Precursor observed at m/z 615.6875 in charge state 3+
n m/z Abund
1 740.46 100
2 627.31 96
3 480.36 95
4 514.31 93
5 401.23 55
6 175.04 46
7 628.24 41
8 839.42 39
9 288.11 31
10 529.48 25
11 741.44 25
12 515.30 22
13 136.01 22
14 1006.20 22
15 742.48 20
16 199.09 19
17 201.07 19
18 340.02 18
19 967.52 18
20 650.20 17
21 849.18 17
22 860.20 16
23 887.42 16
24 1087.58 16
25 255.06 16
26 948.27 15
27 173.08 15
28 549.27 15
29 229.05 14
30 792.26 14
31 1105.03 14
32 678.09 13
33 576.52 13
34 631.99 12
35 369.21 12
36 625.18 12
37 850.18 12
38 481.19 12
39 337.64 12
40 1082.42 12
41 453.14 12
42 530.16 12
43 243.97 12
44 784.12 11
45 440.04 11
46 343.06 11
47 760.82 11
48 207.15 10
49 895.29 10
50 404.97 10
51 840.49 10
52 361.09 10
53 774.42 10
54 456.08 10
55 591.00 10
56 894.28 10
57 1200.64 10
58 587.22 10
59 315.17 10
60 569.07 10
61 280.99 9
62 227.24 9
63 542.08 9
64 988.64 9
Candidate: LSYGGGDLDQVLLLLLR
Estimated confidence: 0.99
Runners-up: none close
Modified residues: none; Calculated monoisotopic mass: 1844.0407 Da; Precursor error: -0.0 ppm; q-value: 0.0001; Taxon: Drosophila melanogaster
Peak labels: 136.01: imm Y; 173.08: a2; 175.04: y1; 201.07: b2; 288.11: y2; 401.23: y3; 514.31: y4; 515.30: y4 isotope; 542.08: y9^2; 627.31: y5; 628.24: y5 isotope; 650.20: b7; 740.46: y6; 839.42: y7; 840.49: y7 isotope; 967.52: y8

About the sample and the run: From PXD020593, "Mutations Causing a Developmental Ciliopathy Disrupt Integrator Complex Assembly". Organisms in this study: Drosophila melanogaster and Homo sapiens. Sample conditions: strain: S2. Digest: trypsin. The mass spectrometer used for acquisition was Orbitrap Fusion. MS2 resolution: low (0.5 m/z tolerance).